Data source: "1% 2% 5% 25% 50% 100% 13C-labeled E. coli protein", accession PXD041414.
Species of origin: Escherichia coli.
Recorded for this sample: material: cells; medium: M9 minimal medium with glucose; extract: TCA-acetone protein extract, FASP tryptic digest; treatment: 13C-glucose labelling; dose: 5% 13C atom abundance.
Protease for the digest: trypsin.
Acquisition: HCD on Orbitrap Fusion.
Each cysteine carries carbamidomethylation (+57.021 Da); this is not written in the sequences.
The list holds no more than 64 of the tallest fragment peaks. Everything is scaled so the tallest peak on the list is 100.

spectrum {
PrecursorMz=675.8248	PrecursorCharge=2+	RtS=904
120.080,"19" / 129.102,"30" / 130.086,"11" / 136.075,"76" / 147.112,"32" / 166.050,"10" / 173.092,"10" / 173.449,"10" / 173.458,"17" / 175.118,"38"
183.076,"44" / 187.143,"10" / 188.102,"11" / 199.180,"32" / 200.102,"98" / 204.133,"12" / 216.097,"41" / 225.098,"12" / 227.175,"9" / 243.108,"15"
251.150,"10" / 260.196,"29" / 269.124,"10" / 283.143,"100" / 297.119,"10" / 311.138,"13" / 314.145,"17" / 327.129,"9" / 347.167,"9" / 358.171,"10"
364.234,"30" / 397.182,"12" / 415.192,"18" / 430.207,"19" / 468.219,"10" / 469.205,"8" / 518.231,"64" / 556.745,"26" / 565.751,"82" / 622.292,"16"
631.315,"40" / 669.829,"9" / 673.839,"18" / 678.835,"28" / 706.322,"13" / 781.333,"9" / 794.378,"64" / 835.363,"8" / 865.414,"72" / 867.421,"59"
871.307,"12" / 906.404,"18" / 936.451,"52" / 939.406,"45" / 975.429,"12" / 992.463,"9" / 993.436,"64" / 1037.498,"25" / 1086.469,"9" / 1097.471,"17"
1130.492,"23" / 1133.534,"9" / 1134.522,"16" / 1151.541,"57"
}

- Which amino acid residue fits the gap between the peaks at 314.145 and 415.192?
  They sit 101.047 apart, and that matches threonine (T) (residue mass 101.048).

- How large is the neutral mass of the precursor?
  1349.635 Da; that is (m/z − 1.00728) times 2.

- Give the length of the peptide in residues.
  13 amino acid residues.

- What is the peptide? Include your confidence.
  {"AQNTAAYIGNGDR": 0.99}

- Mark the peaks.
  imm Y 136.08
internal TA 173.09
y1 175.12
b2-NH3 183.08
internal NT-CO 188.10
b2 200.10
internal NT 216.10
internal QN 243.11
b3-NH3 297.12
b3 314.15
y3 347.17
internal NTAA 358.17
b4-H2O 397.18
b4 415.19
b5-H2O 468.22
b5-NH3 469.21
y5 518.23
y6 631.32
y7 794.38
y8 865.41
y9 936.45
y10 1037.50
y11-H2O 1133.53
y11-NH3 1134.52
y11 1151.54

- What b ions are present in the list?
  b2, b3 and b4.